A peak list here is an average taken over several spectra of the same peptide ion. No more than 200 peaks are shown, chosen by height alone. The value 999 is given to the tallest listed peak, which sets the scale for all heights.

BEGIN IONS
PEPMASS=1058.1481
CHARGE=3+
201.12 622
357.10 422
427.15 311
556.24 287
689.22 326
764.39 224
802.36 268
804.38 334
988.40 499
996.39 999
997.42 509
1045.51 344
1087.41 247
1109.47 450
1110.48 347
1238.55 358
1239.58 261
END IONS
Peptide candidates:
1. EVEDSELADVAAVSAGNNYEIGNM[Oxidation]IAEAM[Oxidation]K | about even, 60%
Annotation: 996.39 is y9, 1109.47 is y10, 1238.55 is y11, 689.22 is b6, 802.36 is b7, 988.40 is b9, 1087.41 is b10, 201.12 is a2, 997.42 is y9 M+1, 1110.48 is y10 M+1, 1239.58 is y11 M+1

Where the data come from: Sample organism: Zea mays. Note that fragmentation was by HCD. Fragment tolerance: 0.5 m/z.